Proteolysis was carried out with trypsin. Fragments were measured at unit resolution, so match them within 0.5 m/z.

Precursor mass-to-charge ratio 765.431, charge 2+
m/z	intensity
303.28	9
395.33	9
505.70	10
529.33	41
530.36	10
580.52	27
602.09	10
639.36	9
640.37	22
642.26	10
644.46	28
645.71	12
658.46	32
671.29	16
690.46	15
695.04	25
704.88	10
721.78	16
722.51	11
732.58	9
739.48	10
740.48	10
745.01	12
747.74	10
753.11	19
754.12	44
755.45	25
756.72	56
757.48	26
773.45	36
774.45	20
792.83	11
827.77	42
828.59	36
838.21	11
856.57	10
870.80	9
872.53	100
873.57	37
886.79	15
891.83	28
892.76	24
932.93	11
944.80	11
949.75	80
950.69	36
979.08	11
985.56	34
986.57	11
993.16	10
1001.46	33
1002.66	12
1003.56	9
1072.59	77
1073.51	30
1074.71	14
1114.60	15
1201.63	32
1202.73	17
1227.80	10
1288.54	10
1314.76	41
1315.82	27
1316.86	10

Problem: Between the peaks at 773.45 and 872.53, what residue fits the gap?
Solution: For a gap of 99.08, the match is valine (V), with residue mass 99.07.

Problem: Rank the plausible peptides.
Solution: SKLESLVEDLIQR [near certain]

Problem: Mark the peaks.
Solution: 303.28 = y2; 529.33 = y4; 530.36 = y4 isotope; 640.37 = b6-H2O; 644.46 = y5; 658.46 = b6; 739.48 = b7-H2O; 755.45 = y6-H2O; 756.72 = parent-H2O^2; 773.45 = y6; 774.45 = y6 isotope; 872.53 = y7; 873.57 = y7 isotope; 985.56 = y8; 986.57 = y8 isotope; 1001.46 = b9; 1002.66 = b9 isotope; 1072.59 = y9; 1073.51 = y9 isotope; 1114.60 = b10; 1201.63 = y10; 1202.73 = y10 isotope; 1227.80 = b11; 1314.76 = y11; 1315.82 = y11 isotope